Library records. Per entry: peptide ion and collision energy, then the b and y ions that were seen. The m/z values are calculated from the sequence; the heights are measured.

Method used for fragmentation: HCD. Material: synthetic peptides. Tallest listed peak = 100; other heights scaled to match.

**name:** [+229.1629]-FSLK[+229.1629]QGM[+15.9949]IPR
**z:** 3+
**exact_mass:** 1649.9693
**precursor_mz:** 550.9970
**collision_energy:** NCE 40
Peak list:
175.12/56 (y1)
272.17/51 (y2)
377.24/29 (b1)
385.26/20 (y3)
464.27/32 (b2)
467.81/42 (b4^2)
531.84/20 (b5^2)
560.35/100 (b6^2)
577.35/15 (b3)
633.87/20 (b7^2)
637.88/5 (y9^2)
690.41/3 (b8^2)
738.94/3 (b9^2)
1074.63/2 (y7)
1274.75/39 (y9)

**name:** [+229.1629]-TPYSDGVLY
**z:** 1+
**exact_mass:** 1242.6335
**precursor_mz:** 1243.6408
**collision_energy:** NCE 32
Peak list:
295.17/3 (y2)
331.22/80 (b1)
428.27/2 (b2)
591.33/11 (b3)
678.37/18 (b4)
793.39/100 (b5)
850.41/64 (b6)
913.43/23 (y8)
949.48/87 (b7)
1062.57/48 (b8)

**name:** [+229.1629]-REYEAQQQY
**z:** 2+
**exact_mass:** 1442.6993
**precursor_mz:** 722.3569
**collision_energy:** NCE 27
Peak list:
182.08/4 (y1)
310.14/7 (y2)
386.27/3 (b1)
404.21/2 (b4^2)
438.20/3 (y3)
439.73/1 (b5^2)
503.76/10 (b6^2)
515.31/4 (b2)
567.79/37 (b7^2)
631.82/100 (b8^2)
637.29/2 (y5)
678.38/2 (b3)
807.42/11 (b4)
878.46/7 (b5)
929.40/1 (y7)
1006.52/19 (b6)
1134.57/20 (b7)
1262.63/2 (b8)

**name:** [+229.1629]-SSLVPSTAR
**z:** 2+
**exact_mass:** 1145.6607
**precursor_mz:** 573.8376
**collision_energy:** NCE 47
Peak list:
175.12/86 (y1)
246.16/8 (y2)
317.20/20 (b1)
347.20/5 (y3)
404.23/64 (b2)
434.24/4 (y4)
517.32/100 (b3)
531.29/28 (y5)
616.39/64 (b4)
630.36/7 (y6)
800.47/4 (b6)
830.47/6 (y8)

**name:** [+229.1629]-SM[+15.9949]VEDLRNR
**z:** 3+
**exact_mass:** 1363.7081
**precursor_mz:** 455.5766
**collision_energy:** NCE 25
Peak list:
175.12/2 (y1)
279.68/100 (y4^2)
337.19/6 (y5^2)
451.25/1 (y7^2)
464.24/2 (b2)
563.31/2 (b3)
595.81/1 (b8^2)
692.35/2 (b4)
807.38/23 (b5)

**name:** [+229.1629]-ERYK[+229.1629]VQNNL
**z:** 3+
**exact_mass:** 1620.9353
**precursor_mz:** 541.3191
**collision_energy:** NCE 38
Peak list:
132.10/67 (y1)
246.14/50 (y2)
258.16/100 (b2^2)
359.21/50 (b1)
360.19/17 (y3)
515.31/17 (b2)
518.32/50 (b4^2)
567.86/67 (b5^2)
631.88/67 (b6^2)
632.37/83 (y8^2)
678.38/33 (b3)
688.91/83 (b7^2)
745.93/67 (b8^2)

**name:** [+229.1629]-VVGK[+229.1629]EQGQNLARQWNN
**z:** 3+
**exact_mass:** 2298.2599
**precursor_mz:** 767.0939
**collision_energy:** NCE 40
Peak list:
133.06/10 (y1)
247.10/7 (y2)
329.24/100 (b1)
421.80/11 (b4^2)
428.31/37 (b2)
485.33/13 (b3)
486.32/27 (b5^2)
550.35/21 (b6^2)
578.86/9 (b7^2)
642.89/20 (b8^2)
699.91/42 (b9^2)
717.34/5 (y5)
756.45/15 (b10^2)
788.38/5 (y6)
791.97/12 (b11^2)
870.02/3 (b12^2)
1200.59/3 (y10)

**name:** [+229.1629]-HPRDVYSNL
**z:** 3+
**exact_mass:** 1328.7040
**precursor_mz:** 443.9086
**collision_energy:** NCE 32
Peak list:
132.10/20 (y1)
184.12/4 (b1^2)
246.14/4 (y2)
310.70/4 (b3^2)
367.23/13 (b1)
368.21/59 (b4^2)
417.74/56 (b5^2)
499.27/75 (b6^2)
542.79/49 (b7^2)
599.81/100 (b8^2)
834.48/1 (b5)

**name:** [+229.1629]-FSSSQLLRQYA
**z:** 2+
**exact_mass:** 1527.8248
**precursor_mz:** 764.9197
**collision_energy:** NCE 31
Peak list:
253.12/13 (y2)
377.24/56 (b1)
381.18/7 (y3)
464.27/23 (b2)
537.28/17 (y4)
551.30/13 (b3)
574.83/100 (b8^2)
638.33/17 (b4)
638.86/39 (b9^2)
650.36/13 (y5)
720.40/80 (b10^2)
763.45/16 (y6)
766.39/87 (b5)
879.48/93 (b6)
891.50/10 (y7)
978.54/23 (y8)
992.56/51 (b7)
1065.57/24 (y9)
1148.66/7 (b8)
1152.60/93 (y10)

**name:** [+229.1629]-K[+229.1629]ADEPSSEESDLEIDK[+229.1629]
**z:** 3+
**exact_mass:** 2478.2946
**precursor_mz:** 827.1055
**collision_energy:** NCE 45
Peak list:
294.22/5 (b1^2)
329.74/3 (b2^2)
376.28/66 (y1)
387.25/100 (b3^2)
451.77/23 (b4^2)
491.30/27 (y2)
500.30/15 (b5^2)
543.81/13 (b6^2)
587.33/7 (b7^2)
587.43/13 (b1)
604.39/18 (y3)
651.85/8 (b8^2)
658.47/4 (b2)
716.37/6 (b9^2)
733.43/11 (y4)
759.89/2 (b10^2)
773.49/28 (b3)
817.40/7 (b11^2)
846.51/7 (y5)
902.53/8 (b4)
961.54/2 (y6)
1048.57/2 (y7)
1086.62/1 (b6)

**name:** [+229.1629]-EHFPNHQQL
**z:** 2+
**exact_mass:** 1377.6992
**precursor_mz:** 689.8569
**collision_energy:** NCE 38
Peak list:
132.10/3 (y1)
260.16/3 (y2)
359.21/28 (b1)
370.70/3 (b4^2)
388.22/3 (y3)
427.72/15 (b5^2)
496.27/100 (b2)
525.28/11 (y4)
560.28/50 (b7^2)
624.31/15 (b8^2)
639.32/2 (y5)
643.34/88 (b3)
736.37/9 (y6)
740.39/7 (b4)
854.44/54 (b5)
883.44/3 (y7)
991.49/15 (b6)

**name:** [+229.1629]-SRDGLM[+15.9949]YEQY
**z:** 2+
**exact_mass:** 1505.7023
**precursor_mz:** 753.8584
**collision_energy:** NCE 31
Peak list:
182.08/23 (y1)
310.14/23 (y2)
317.20/5 (b1)
379.72/3 (b5^2)
439.18/5 (y3)
453.24/17 (b6^2)
473.30/8 (b2)
534.77/12 (b7^2)
588.33/60 (b3)
599.29/88 (b8^2)
602.25/3 (y4)
645.35/5 (b4)
663.32/100 (b9^2)
758.44/18 (b5)
905.47/9 (b6)
919.39/3 (y7)
1068.53/15 (b7)
1190.51/3 (y9)
1197.58/26 (b8)
1325.64/3 (b9)

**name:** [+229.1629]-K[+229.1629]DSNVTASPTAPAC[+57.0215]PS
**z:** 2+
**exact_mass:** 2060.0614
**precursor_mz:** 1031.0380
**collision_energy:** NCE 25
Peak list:
203.10/14 (y2)
363.13/27 (y3)
531.22/100 (y5)
587.43/2 (b1)
602.26/14 (y6)
631.36/8 (b8^2)
702.46/7 (b2)
730.41/8 (b10^2)
765.93/50 (b11^2)
800.36/24 (y8)
814.46/4 (b12^2)
849.97/14 (b13^2)
887.39/8 (y9)
903.53/1 (b4)
929.99/65 (b14^2)
958.43/1 (y10)
978.52/1 (b15^2)
1002.60/5 (b5)
1103.65/3 (b6)
1174.68/9 (b7)
1261.72/17 (b8)
1459.82/4 (b10)
1530.85/17 (b11)
1698.94/1 (b13)